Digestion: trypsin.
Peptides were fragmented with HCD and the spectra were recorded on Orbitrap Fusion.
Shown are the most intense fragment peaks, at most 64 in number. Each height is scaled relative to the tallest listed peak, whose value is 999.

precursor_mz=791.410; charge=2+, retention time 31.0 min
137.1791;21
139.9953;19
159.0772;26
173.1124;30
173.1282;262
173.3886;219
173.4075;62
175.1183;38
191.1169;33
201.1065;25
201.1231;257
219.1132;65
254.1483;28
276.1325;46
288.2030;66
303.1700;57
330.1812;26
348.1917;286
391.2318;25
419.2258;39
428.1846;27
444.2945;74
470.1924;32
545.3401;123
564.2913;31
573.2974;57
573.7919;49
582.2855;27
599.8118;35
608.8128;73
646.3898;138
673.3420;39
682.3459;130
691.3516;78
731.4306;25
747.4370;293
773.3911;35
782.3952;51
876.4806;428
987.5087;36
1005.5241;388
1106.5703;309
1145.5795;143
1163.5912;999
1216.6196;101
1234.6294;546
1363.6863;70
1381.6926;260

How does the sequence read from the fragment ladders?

The neutral mass of the precursor (m/z 791.410, 2+) is 1580.805 Da.

With water plus a proton (19.018) as the starting point, the y ladder from the C-terminus reads:
y1 175.1183: +156.1005 = R
y2 288.2030: +113.0847 = L/I
y ion 444.2945: +156.0915 = possibly R, or G + V
y ion 545.3401: +101.0456 = T
y ion 646.3898: +101.0497 = T
y ion 747.4370: +101.0472 = T
y ion 876.4806: +129.0436 = E
y ion 1005.5241: +129.0435 = E
y ion 1106.5703: +101.0462 = T
y ion 1163.5912: +57.0209 = G
y ion 1234.6294: +71.0382 = A
y ion 1381.6926: +147.0632 = F
Mass difference, last y ion to MH+: 200.12 = possibly L/I + S, or T + V

b ions, from the N-terminus, starting at a proton (1.007):
b2 201.1231: +200.1158 = possibly L/I + S, or T + V
b3 348.1917: +147.0686 = F
b4 419.2258: +71.0341 = A

That gives {200.1158}FAGTEETTT{156.0915}LR; these steps do not settle the rest. L = Leu or Ile.

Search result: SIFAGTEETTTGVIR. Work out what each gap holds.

200.1158 = SI (calculated 200.116)
156.0915 = GV (calculated 156.090)
Total: 1580.805 Da calculated, 1580.805 Da from the precursor.

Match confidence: 99%
Fragment ions: {"159.0772": "internal GT", "173.1282": "a2", "175.1183": "y1", "191.1169": "internal FA-CO", "201.1231": "b2", "219.1132": "internal FA", "276.1325": "internal FAG", "288.2030": "y2", "330.1812": "b3-H2O", "348.1917": "b3", "391.2318": "a4", "419.2258": "b4", "444.2945": "y4", "545.3401": "y5", "573.2974": "y11-H2O²⁺", "573.7919": "y11-NH3²⁺", "608.8128": "y12-H2O²⁺", "646.3898": "y6", "682.3459": "y13-H2O²⁺", "691.3516": "y13²⁺", "747.4370": "y7", "876.4806": "y8", "987.5087": "y9-H2O", "1005.5241": "y9", "1106.5703": "y10", "1145.5795": "y11-H2O", "1163.5912": "y11", "1216.6196": "y12-H2O", "1234.6294": "y12", "1363.6863": "y13-H2O", "1381.6926": "y13"}